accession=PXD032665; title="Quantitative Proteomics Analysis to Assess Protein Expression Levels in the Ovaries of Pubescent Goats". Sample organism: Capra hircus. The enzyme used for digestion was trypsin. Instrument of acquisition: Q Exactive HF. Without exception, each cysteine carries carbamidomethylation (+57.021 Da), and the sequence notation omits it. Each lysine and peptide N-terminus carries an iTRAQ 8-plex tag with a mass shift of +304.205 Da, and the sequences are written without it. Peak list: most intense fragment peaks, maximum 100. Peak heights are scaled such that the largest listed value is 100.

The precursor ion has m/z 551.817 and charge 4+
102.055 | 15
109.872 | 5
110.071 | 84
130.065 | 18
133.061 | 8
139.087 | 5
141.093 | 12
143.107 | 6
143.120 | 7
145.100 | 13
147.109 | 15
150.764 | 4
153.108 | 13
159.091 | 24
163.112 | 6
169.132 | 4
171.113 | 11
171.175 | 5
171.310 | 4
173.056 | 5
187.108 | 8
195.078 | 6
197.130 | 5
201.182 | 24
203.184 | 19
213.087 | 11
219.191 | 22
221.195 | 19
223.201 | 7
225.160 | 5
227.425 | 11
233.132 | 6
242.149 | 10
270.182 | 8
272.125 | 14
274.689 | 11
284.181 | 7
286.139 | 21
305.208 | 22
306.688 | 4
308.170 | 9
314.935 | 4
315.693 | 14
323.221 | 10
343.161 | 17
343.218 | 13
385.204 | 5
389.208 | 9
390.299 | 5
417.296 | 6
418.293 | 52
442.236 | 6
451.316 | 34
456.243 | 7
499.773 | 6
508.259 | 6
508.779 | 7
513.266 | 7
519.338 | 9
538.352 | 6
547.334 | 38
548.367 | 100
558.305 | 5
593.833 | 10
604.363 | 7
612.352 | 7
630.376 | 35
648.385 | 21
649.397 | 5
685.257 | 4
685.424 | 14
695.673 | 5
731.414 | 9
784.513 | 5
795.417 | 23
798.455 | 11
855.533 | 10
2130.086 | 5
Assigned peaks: 102.055 immonium E | 110.071 immonium H | 171.113 int. LG | 173.056 int. GD | 242.149 int. AVA | 270.182 int. VAV | 272.125 int. GDV | 274.689 y2²⁺ | 286.139 int. LGD | 308.170 int. AVH | 343.161 int. GDVA | 343.218 y3²⁺ | 385.204 int. LGDV | 390.299 a1 | 418.293 b1 | 451.316 y1 | 519.338 a2 | 547.334 b2 | 548.367 y2 | 630.376 b3-H2O | 648.385 b3 | 685.424 y3 | 795.417 b4 | 855.533 y5
Candidate sequences:
1. IETM(+15.99)LGDVAVAVHPK (confidence 99%)
Molecular formula: C84[13C]14H166N24[15N]2O28S
Matched intensity: 54%
Bond coverage: 8 of 14
Stretches of unproven order: L5-V10, A11-V12